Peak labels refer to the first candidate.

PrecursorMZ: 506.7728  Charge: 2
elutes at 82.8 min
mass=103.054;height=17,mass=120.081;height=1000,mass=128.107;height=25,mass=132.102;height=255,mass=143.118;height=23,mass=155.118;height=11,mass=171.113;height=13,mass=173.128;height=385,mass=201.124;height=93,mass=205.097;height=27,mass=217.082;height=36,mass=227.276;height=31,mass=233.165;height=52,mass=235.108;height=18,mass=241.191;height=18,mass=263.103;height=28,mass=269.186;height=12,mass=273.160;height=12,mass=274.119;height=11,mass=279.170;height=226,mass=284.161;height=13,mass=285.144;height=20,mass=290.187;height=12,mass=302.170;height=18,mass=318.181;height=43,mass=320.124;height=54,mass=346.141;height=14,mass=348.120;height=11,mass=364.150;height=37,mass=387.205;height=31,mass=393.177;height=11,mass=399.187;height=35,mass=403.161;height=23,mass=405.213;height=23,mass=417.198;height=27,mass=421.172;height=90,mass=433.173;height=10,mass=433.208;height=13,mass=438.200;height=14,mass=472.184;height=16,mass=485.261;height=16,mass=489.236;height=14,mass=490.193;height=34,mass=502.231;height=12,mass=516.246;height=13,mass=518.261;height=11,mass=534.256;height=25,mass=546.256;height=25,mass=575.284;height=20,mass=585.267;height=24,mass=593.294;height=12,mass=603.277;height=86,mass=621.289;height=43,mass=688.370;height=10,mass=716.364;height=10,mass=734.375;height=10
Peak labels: 132.10 is y1 +I; 279.17 is y2 +F; 201.12 is b2 +SI; 302.17 is b3 +T; 417.20 is b4 +D; 621.29 is b6 +FG; 734.38 is b7 +I; 284.16 is b3-H2O; 399.19 is b4-H2O; 546.26 is b5-H2O; 603.28 is b6-H2O; 716.36 is b7-H2O; 173.13 is a2; 593.29 is a6; 143.12 is int GI-CO; 171.11 is int GI; 205.10 is int FG; 217.08 is int TD; 235.11 is int DF-CO; 263.10 is int DF; 318.18 is int FGI; 320.12 is int DFG; 346.14 is int TDF-H2O; 364.15 is int TDF; 421.17 is int TDFG; 433.21 is int DFGI; 120.08 is imm F
Sequences that fit:
#1 SITDFGIFI | 99%
Elemental formula: C49H73N9O14
Theoretical neutral mass: 1011.5277 Da
Mass error: +3.3 ppm
Intensity explained: 83%
Bond coverage: 6 of 8
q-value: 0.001
Neutral mass: 1011.531 Da

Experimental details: Digestion protease: trypsin. Ion dissociation was performed by HCD.